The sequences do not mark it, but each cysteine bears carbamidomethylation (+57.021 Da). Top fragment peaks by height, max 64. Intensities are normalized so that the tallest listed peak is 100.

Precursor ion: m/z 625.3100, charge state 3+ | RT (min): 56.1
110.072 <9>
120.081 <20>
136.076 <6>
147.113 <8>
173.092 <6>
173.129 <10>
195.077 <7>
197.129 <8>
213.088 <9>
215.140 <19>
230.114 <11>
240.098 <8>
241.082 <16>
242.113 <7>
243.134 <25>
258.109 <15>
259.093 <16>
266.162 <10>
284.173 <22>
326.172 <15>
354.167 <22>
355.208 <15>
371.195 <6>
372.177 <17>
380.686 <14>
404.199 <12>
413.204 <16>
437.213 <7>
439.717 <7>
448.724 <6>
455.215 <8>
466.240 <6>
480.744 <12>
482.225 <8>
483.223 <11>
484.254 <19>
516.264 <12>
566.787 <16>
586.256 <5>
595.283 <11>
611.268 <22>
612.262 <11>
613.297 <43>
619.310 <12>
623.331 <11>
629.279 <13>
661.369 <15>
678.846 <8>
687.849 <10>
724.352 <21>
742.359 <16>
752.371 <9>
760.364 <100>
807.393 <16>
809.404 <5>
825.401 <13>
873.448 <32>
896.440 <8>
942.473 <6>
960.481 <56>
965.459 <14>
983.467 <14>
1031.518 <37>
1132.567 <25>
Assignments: 147.113 (y1 +K), 284.173 (y2 +H), 355.208 (y3 +A), 484.254 (y4 +E), 613.297 (y5 +E), 760.364 (y6 +F), 380.686 (y6(2+)), 873.448 (y7 +L), 960.481 (y8 +S), 480.744 (y8(2+)), 1031.518 (y9 +A), 516.264 (y9(2+)), 1132.567 (y10 +T), 566.787 (y10(2+)), 623.331 (y11(2+) +L), 687.849 (y12(2+) +E), 752.371 (y13(2+) +E), 258.109 (b2 +QE), 371.195 (b3 +L), 629.279 (b5 +EE), 742.359 (b6 +L), 266.162 (y2-18), 466.240 (y4-18), 595.283 (y5-18), 372.177 (y6-17(2+)), 942.473 (y8-18), 678.846 (y12-18(2+)), 240.098 (b2-18), 241.082 (b2-17), 354.167 (b3-17), 482.225 (b4-18), 611.268 (b5-18), 724.352 (b6-18), 825.401 (b7-18), 896.440 (b8-18), 983.467 (b9-18), 230.114 (a2), 619.310 (precursor-18(3+)), 173.092 (int. TA), 197.129 (int. LT-18), 215.140 (int. LT), 243.134 (int. EL), 259.093 (int. EE), 110.072 (H immonium), 120.081 (F immonium)
Top candidate: QELEELTASLFEEAHK 0.99
PTMs: none; Explained intensity: 81%

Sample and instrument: Biological source: Homo sapiens. Fragmentation: HCD.